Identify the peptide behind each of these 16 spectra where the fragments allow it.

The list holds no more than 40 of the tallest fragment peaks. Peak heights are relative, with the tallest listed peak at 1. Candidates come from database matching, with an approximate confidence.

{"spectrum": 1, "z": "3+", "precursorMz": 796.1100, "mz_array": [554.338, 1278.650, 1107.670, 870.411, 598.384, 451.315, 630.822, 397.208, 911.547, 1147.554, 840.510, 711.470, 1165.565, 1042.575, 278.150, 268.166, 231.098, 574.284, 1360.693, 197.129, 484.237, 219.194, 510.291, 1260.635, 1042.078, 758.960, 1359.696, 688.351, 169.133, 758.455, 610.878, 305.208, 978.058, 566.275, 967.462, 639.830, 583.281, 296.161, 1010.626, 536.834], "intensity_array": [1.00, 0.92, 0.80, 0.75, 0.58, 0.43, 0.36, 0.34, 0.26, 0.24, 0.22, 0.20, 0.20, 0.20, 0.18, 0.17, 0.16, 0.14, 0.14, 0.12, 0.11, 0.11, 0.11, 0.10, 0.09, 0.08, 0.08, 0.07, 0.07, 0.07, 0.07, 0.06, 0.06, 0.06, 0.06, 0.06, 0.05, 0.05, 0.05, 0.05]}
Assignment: (itraq8)-YGQ(deam)TDPPTIPVAELFK(itraq8) selected as M+1 (strong)
Fragment annotation:
y7++: 554.338
b9: 1278.650
y7: 1107.670
b5: 870.411
y2: 598.384
y1: 451.315
internal PVAE: 397.208
y5: 911.547
b8-H2O: 1147.554
y4: 840.510
y3: 711.470
b8: 1165.565
internal PPT-H2O: 278.150
internal PVA: 268.166
internal Q(deam)T: 231.098
internal PV: 197.129
internal PVAEL: 510.291
b9-H2O: 1260.635
y11++ isotope: 758.960
internal PV-CO: 169.133
y11++: 758.455
y8++: 610.878
b6: 967.462
internal PPT: 296.161

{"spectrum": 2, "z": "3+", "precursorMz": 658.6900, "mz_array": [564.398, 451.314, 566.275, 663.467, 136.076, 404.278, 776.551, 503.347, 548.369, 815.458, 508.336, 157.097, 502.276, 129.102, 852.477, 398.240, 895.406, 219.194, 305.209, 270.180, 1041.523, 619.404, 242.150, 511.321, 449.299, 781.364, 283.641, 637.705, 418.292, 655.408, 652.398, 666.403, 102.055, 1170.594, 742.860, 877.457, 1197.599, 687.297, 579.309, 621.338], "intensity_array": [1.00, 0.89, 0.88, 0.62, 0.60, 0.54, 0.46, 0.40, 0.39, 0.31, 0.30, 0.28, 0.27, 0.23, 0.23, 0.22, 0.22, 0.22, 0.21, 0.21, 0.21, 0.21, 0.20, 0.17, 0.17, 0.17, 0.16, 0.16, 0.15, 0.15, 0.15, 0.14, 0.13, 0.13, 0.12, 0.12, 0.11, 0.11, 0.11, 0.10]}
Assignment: (itraq8)-LAYYPEEFFGK(itraq8) selected as M+2 (very strong)
Fragment annotation:
y1: 451.314
Y immonium: 136.076
b4: 815.458
y2: 508.336
intact tag: 305.209
b1: 418.292
y3: 655.408
b3: 652.398
E immonium: 102.055
b7: 1170.594
y7++: 579.309

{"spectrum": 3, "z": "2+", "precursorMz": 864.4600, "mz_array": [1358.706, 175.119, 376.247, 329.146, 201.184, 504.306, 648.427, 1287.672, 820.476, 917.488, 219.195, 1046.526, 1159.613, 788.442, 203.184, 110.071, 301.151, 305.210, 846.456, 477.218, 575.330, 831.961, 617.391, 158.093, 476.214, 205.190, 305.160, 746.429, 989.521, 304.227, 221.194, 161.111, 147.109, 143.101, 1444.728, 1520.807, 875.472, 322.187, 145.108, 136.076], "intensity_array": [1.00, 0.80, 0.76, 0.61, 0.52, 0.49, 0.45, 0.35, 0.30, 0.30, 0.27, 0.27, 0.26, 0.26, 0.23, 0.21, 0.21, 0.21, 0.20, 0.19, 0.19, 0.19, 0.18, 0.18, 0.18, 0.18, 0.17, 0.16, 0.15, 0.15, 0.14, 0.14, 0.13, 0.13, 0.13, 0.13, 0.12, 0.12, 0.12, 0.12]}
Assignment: (itraq8)-AQLEENVGM(ox)IFR selected as M+1 (very strong)
Fragment annotation:
y1: 175.119
b1: 376.247
b2: 504.306
y11-CH4SO: 1287.672
y9-CH4SO: 1046.526
y10-CH4SO: 1159.613
y7-CH4SO: 788.442
intact tag: 305.210
y5-CH4SO: 575.330
parent-CH4SO++: 831.961
b3: 617.391
y1-NH3: 158.093
y2-NH3: 305.160
b4: 746.429
b6: 989.521
b5: 875.472
y2: 322.187

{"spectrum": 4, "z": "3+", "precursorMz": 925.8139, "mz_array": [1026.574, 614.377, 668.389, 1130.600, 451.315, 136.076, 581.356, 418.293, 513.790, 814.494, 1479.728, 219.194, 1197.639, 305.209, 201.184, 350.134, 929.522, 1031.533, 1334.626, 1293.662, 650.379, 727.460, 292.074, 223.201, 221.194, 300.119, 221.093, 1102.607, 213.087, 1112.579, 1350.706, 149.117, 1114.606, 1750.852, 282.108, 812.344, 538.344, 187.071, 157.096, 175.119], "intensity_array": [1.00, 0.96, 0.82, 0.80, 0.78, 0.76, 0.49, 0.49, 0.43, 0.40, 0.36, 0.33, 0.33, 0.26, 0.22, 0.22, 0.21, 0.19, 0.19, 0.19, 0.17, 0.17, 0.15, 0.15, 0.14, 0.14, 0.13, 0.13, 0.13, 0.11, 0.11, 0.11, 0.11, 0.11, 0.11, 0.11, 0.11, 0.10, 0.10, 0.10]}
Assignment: (itraq8)-LYSP(ox)YSVYGEVGNPDSLYK(itraq8) (moderate)
Fragment annotation:
y6: 1026.574
y2: 614.377
b3: 668.389
b7: 1130.600
y1: 451.315
Y immonium: 136.076
b2: 581.356
b1: 418.293
y6++: 513.790
y4: 814.494
b10: 1479.728
y8: 1197.639
intact tag: 305.209
internal YGE: 350.134
y5: 929.522
b6: 1031.533
b8: 1293.662
b3-H2O: 650.379
y3: 727.460
internal PDS: 300.119
internal YG: 221.093
a7: 1102.607
internal PD: 213.087
b7-H2O: 1112.579
internal PDS-H2O: 282.108
internal GE: 187.071
internal VG: 157.096

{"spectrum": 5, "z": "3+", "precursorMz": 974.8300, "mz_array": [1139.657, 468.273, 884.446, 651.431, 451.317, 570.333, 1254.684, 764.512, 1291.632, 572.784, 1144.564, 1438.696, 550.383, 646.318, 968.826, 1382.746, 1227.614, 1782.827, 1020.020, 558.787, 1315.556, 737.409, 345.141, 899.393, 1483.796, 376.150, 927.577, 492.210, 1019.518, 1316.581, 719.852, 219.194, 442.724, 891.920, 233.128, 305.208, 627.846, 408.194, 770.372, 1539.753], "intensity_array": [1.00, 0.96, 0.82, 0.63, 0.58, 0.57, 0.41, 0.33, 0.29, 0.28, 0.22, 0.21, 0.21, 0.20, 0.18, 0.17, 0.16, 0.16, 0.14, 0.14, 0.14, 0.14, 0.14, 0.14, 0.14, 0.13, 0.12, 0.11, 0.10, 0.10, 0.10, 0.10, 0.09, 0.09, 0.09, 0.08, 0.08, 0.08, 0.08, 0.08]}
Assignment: (itraq8)-YPTAM(ox)PYFFTQDPDYITVK(itraq8) selected as M+1 (very strong)
Fragment annotation:
y7: 1139.657
b1: 468.273
b5: 884.446
y3: 651.431
y1: 451.317
y7++: 570.333
y8: 1254.684
y4: 764.512
b8: 1291.632
b7: 1144.564
b9: 1438.696
y2: 550.383
parent-NH3+++: 968.826
y9: 1382.746
y18++: 1227.614
b12: 1782.827
y14++ isotope: 1020.020
b4: 737.409
internal TQD: 345.141
y10: 1483.796
internal PDY: 376.150
y5: 927.577
internal FTQD: 492.210
y14++: 1019.518
y8++: 627.846
b10: 1539.753

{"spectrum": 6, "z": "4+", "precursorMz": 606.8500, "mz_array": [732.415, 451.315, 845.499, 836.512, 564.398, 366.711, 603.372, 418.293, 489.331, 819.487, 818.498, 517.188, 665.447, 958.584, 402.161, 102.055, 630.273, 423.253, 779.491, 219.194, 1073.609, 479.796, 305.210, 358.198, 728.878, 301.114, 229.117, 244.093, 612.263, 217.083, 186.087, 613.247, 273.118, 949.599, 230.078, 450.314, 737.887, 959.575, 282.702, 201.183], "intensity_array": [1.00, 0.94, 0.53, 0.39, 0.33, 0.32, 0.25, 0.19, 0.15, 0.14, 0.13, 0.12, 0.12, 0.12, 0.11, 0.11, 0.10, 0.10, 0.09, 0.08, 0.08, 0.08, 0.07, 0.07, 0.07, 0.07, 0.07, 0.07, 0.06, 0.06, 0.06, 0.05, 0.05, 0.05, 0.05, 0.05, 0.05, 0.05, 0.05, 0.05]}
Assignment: (itraq8)-LANEIIDTANDIGNTIK(itraq8) selected as M+1 (very strong)
Fragment annotation:
b4: 732.415
y1: 451.315
b5: 845.499
y5: 836.512
y2: 564.398
b3: 603.372
b1: 418.293
b2: 489.331
y5-NH3: 819.487
y5-H2O: 818.498
y3: 665.447
b6: 958.584
internal DTAN: 402.161
E immonium: 102.055
y4: 779.491
b7: 1073.609
intact tag: 305.210
internal AND: 301.114
internal ID: 229.117
internal NE: 244.093
internal DT: 217.083
internal AN: 186.087
internal GNT: 273.118
y6: 949.599
internal ND: 230.078
y2++: 282.702

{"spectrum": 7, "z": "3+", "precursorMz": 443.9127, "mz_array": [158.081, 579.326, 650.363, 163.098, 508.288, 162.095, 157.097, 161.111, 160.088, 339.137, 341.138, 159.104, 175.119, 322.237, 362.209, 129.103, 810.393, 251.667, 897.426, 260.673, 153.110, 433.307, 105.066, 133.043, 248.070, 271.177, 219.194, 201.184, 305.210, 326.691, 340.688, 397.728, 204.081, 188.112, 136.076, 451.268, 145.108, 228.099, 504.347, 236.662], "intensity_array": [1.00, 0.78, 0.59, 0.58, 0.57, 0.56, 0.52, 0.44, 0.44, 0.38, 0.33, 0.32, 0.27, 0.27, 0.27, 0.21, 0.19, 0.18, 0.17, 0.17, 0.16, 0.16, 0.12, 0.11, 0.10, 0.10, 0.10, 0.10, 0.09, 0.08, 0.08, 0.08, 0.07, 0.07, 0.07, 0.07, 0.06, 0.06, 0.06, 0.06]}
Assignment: (itraq8)-KSC(cam)AAGYIR (weak) or K(itraq8)SC(cam)AAGYIR (very weak)
Positional isomers that this scan does not fully resolve.
Fragment annotation (first sequence):
y5: 579.326
y6: 650.363
y4: 508.288
y1: 175.119
y7: 810.393
b2-H2O++: 251.667
y8: 897.426
b2++: 260.673
b1: 433.307
C(cam) immonium: 133.043
y2-NH3: 271.177
intact tag: 305.210
b3++: 340.688
Y immonium: 136.076
y3: 451.268

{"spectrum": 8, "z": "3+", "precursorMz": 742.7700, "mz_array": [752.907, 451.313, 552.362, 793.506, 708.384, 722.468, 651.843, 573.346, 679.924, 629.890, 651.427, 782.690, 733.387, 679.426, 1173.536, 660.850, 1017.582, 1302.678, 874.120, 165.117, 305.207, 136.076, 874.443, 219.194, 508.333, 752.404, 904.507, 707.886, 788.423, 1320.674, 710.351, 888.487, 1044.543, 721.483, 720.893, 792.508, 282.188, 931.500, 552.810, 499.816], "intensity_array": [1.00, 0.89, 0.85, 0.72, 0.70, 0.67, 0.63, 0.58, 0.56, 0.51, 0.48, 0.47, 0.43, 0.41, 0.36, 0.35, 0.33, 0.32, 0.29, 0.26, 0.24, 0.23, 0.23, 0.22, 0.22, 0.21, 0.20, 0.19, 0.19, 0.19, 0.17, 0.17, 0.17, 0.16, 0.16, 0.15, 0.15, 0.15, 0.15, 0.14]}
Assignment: (itraq8)-VN(deam)QIGSISESIAAVTK(itraq8) (weak) or (itraq8)-VNQ(deam)IGSISESIAAVTK(itraq8) (weak)
Positional isomers that this scan does not fully resolve.
Fragment annotation (first sequence):
y1: 451.313
y2: 552.362
y5: 793.506
y4: 722.468
y3: 651.427
b7: 1017.582
b10-H2O: 1302.678
b6: 904.507
b10: 1320.674

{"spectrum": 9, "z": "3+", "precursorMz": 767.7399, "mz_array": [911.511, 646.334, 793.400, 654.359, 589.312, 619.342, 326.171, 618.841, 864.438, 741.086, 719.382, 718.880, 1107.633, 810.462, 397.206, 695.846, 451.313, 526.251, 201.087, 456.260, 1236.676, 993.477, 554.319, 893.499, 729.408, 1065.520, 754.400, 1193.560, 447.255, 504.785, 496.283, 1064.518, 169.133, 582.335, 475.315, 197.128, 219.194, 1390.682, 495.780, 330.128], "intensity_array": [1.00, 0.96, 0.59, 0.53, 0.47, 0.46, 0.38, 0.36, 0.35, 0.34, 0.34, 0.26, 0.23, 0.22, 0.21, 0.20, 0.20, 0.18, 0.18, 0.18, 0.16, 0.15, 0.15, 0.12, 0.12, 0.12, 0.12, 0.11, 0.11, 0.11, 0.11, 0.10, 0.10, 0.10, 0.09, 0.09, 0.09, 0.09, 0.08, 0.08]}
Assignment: (itraq8)-GITSFTPVQ(deam)AEAFGPVM(ox)AR selected as M+1 (strong)
Fragment annotation:
b6: 911.511
y6: 646.334
y7: 793.400
y5: 589.312
internal PVQ(deam): 326.171
y8: 864.438
b8: 1107.633
b5: 810.462
y7++: 397.206
internal PVQ(deam)AE: 526.251
internal Q(deam)A: 201.087
b9: 1236.676
y9: 993.477
b6-H2O: 893.499
y7-CH4SO: 729.408
y10 isotope: 1065.520
y11: 1193.560
y10: 1064.518
internal PV-CO: 169.133
y6-CH4SO: 582.335
b2: 475.315
internal PV: 197.128
internal Q(deam)AE: 330.128

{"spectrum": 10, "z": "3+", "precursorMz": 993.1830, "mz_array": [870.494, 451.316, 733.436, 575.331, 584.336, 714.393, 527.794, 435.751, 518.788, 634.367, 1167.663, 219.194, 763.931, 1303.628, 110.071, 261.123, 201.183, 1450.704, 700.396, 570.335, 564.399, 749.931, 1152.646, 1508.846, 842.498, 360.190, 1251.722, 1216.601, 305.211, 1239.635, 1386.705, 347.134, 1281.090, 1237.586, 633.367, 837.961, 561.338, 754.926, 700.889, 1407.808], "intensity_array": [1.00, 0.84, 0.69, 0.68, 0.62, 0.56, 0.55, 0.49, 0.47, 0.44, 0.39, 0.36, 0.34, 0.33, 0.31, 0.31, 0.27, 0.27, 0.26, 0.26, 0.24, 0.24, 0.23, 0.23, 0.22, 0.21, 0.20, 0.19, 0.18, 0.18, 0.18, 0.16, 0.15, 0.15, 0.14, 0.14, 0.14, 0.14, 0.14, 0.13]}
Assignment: (itraq8)-SLEVHPSLPYVFSSSDDM(ox)TIK(itraq8) selected as M+1 (very strong)
Fragment annotation:
b5: 870.494
y1: 451.316
b4: 733.436
b8-H2O++: 575.331
b8++: 584.336
b10++: 714.393
b7++: 527.794
b5++: 435.751
b7-H2O++: 518.788
b3: 634.367
b8: 1167.663
b11++: 763.931
y9: 1303.628
H immonium: 110.071
internal PY: 261.123
y10: 1450.704
y2: 564.399
b11-H2O: 1508.846
a5: 842.498
internal PYV: 360.190
y8: 1216.601
intact tag: 305.211
y9-CH4SO: 1239.635
y10-CH4SO: 1386.705
b11-H2O++: 754.926

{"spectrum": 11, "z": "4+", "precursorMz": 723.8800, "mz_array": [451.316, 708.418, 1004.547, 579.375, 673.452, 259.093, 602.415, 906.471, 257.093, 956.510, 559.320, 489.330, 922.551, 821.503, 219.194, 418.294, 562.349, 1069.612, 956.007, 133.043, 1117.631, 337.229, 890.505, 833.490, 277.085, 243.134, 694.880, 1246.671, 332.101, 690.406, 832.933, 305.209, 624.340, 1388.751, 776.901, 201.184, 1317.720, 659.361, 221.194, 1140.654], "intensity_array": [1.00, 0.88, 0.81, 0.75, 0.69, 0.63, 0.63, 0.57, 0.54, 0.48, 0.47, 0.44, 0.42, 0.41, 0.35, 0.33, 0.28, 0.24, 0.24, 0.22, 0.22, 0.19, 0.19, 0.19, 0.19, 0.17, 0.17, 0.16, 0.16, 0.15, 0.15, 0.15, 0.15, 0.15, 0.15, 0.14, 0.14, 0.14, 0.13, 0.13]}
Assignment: (itraq8)-LALAC(cam)GNIEAAM(ox)ESAFTLEQK(itraq8) selected as M+1 (very strong)
Fragment annotation:
y1: 451.316
y3: 708.418
b7: 1004.547
y2: 579.375
b4: 673.452
b3: 602.415
b2: 489.330
y5: 922.551
y4: 821.503
b1: 418.294
y2-NH3: 562.349
y6: 1069.612
C(cam) immonium: 133.043
b8: 1117.631
b6: 890.505
b5: 833.490
internal M(ox)E: 277.085
internal IE: 243.134
b9: 1246.671
internal C(cam)GN: 332.101
y3-H2O: 690.406
intact tag: 305.209
b11: 1388.751
b10: 1317.720
y7: 1140.654

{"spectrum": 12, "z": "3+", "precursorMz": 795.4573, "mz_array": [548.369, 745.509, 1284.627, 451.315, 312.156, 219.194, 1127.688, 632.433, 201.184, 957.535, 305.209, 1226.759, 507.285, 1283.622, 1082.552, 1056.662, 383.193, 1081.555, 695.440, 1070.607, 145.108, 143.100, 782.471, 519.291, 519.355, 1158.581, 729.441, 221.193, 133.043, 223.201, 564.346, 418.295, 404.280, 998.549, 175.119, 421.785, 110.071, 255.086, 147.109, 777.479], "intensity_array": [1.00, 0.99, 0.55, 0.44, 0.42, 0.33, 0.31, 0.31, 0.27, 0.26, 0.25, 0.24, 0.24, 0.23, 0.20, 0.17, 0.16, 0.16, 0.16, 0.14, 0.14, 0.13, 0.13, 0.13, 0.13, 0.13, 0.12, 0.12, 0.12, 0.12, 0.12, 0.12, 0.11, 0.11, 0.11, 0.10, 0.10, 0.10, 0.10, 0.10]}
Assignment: (itraq8)-TIILPVDAVC(cam)SQ(deam)SFPK(itraq8) (moderate) or (itraq8)-TIILPVDAVC(cam)SQSFPK(itraq8) selected as M+1 (very weak)
The 1 Da shift has two readings: isotope or deamidation.
Fragment annotation (first sequence):
y2: 548.369
b4: 745.509
y1: 451.315
internal PVD: 312.156
b8: 1127.688
b3: 632.433
b9: 1226.759
b7: 1056.662
internal PVDA: 383.193
y3: 695.440
y4: 782.471
y7: 1158.581
C(cam) immonium: 133.043
y6: 998.549

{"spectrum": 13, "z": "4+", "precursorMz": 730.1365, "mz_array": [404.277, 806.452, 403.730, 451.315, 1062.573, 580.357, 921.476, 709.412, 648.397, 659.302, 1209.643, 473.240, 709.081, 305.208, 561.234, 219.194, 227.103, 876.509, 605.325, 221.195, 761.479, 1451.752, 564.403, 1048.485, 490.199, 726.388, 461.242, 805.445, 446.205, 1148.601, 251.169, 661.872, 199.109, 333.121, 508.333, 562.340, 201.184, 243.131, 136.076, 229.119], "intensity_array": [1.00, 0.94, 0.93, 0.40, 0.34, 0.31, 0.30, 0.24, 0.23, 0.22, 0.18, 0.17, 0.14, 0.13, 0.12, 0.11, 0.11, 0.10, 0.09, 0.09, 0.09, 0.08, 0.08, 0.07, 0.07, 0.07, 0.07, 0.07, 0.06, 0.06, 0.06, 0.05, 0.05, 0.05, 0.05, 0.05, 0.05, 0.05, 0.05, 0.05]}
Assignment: (itraq8)-VPFLDADFLEVAM(ox)NLDPEEK(itraq8) selected as M+1 (very strong)
Fragment annotation:
b1: 404.277
y4: 806.452
y4++: 403.730
y1: 451.315
b7: 1062.573
y2: 580.357
y5: 921.476
b3: 648.397
internal PFLDAD: 659.302
b8: 1209.643
internal PFLD: 473.240
intact tag: 305.208
internal PE: 227.103
b5: 876.509
b4: 761.479
b10: 1451.752
y5++: 461.242
internal AM(ox)NL: 446.205
y7: 1148.601
internal AM(ox)N: 333.121
y2-H2O: 562.340
internal LE: 243.131
internal LD: 229.119

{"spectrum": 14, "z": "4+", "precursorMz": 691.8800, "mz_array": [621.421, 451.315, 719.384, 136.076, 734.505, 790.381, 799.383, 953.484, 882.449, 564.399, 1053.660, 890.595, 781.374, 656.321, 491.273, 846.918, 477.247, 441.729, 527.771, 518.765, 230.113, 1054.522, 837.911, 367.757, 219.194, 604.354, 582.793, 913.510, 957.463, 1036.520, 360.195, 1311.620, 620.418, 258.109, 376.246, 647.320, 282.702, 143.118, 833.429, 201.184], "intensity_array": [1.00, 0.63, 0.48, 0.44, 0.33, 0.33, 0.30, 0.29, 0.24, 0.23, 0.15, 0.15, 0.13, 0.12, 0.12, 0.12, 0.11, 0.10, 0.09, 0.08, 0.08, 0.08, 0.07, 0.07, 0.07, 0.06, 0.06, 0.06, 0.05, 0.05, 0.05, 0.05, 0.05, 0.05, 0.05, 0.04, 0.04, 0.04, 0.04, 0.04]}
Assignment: (itraq8)-ADIDYATQEANTIYGVLGIK(itraq8) selected as M+1 (strong)
Fragment annotation:
y3: 621.421
y1: 451.315
b4: 719.384
Y immonium: 136.076
y4: 734.505
b6: 953.484
b5: 882.449
y2: 564.399
y7: 1053.660
y6: 890.595
b2: 491.273
internal TQ: 230.113
b7: 1054.522
y4++: 367.757
b3: 604.354
b7-H2O: 1036.520
b9: 1311.620
internal QE: 258.109
b1: 376.246
y2++: 282.702

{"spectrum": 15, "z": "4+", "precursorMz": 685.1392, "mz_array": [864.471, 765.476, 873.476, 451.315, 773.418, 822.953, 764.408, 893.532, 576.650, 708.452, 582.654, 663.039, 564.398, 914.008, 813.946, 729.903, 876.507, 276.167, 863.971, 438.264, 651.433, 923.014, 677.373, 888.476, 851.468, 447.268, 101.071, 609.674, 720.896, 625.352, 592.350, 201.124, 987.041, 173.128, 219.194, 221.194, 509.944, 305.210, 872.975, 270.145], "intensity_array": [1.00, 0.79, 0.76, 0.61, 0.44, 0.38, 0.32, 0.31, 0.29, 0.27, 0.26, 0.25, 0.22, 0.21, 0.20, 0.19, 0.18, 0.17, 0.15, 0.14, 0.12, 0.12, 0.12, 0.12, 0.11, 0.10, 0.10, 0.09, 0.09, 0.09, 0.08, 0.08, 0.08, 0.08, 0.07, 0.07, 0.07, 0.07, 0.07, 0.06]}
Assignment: (itraq8)-K(itraq8)IW(diox)DSTSSVTVQGGSLK(itraq8) (strong)
Fragment annotation:
b10-H2O++: 864.471
y5: 765.476
b10++: 873.476
y1: 451.315
b8++: 773.418
b9++: 822.953
b8-H2O++: 764.408
y6: 893.532
y4: 708.452
y2: 564.398
b11-H2O++: 914.008
b9-H2O++: 813.946
b7++: 729.903
y6-NH3: 876.507
y6-H2O++: 438.264
y3: 651.433
b11++: 923.014
b6-H2O++: 677.373
y6++: 447.268
Q immonium: 101.071
b7-H2O++: 720.896
b4++: 592.350
internal VT: 201.124
b12++: 987.041
internal VT-CO: 173.128
intact tag: 305.210

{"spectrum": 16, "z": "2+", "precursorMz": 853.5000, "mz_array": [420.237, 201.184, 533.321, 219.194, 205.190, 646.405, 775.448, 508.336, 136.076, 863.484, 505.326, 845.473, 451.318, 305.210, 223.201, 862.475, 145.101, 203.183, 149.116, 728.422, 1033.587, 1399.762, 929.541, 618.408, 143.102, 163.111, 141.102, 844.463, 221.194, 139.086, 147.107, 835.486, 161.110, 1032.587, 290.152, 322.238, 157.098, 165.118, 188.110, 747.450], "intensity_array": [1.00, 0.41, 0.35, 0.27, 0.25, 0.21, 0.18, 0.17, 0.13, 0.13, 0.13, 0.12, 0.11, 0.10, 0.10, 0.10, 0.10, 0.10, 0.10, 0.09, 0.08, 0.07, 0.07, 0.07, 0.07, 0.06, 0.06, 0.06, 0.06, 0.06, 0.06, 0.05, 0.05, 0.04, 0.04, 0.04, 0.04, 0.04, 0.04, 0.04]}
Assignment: (itraq8)-DLLESLGYGK(itraq8) selected as M+3 (very strong)
Fragment annotation:
b1: 420.237
b2: 533.321
b3: 646.405
b4: 775.448
y2: 508.336
Y immonium: 136.076
b5 isotope: 863.484
a2: 505.326
b5-H2O isotope: 845.473
y1: 451.318
intact tag: 305.210
b5: 862.475
y4: 728.422
b7 isotope: 1033.587
a3: 618.408
b5-H2O: 844.463
b7: 1032.587
a4: 747.450

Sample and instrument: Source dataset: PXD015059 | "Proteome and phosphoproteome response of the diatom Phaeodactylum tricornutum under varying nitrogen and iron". In terms of species, the sample is from Phaeodactylum tricornutum. Enzyme used for proteolysis: trypsin. Spectra from LTQ Orbitrap Velos.